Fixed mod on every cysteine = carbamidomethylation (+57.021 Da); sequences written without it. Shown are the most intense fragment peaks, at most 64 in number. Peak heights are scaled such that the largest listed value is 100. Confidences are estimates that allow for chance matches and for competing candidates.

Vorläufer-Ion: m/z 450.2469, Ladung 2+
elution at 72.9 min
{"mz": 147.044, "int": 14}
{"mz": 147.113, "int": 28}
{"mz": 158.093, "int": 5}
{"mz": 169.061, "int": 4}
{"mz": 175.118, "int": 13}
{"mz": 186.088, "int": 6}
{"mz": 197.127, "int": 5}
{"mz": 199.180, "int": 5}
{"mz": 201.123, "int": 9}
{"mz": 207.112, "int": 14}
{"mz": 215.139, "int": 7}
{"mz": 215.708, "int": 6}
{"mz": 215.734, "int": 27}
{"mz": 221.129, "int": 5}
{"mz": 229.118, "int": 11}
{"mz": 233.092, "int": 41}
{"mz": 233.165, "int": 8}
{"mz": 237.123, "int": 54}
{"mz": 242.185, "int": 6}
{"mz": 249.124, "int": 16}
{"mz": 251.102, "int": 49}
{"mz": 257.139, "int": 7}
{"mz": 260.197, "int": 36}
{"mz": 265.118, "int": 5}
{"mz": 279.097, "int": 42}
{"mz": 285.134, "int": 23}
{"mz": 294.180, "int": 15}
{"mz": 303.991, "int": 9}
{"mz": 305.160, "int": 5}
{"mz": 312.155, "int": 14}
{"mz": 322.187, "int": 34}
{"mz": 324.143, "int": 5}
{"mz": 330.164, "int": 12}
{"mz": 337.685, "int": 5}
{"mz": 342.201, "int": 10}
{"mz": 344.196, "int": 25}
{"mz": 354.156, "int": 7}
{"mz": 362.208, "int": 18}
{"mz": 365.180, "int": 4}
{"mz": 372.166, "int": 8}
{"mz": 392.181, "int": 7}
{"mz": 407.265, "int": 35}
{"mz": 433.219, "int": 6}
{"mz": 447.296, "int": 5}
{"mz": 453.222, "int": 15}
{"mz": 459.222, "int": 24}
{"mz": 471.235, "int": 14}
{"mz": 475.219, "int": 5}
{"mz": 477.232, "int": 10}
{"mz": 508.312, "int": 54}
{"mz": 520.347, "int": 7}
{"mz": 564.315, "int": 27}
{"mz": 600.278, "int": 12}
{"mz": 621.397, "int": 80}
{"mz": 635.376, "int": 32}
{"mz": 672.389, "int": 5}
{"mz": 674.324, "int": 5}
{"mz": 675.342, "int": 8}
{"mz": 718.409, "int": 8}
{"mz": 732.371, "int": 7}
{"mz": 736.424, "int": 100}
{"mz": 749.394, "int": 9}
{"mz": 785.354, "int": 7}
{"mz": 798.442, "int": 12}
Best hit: YDITFLK (99%)
Mods: none
Molecular formula: C44H66N8O12
Neutral mass: 898.479 Da
Peak labels:
y(1): 147.113
y(2): 260.197
y(3): 407.265
y(4): 508.312
y(5): 621.397
y(6): 736.424
b(2): 279.097
b(3): 392.181
y(2)-H2O: 242.185
y(6)-H2O: 718.409
b(4)-H2O: 475.219
a(2): 251.102
int DIT-H2O: 312.155
int DIT: 330.164
int ITF-H2O: 344.196
int ITF: 362.208
int DITF: 477.232
Looks chimeric with: HFSVEGQLEFR/3 at m/z 450.23, with y(1) 175.118, b(2) 285.134, y(2) 322.187, b(3) 372.166, b(4) 471.235, y(4) 564.315, b(5) 600.278, y(6) 749.394, b(7) 785.354

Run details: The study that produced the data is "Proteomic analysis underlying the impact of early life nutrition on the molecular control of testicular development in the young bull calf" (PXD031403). Material from Bos taurus was analysed. enzyme=trypsin. Mass spectrometer: Q Exactive. Fragmentation method: HCD.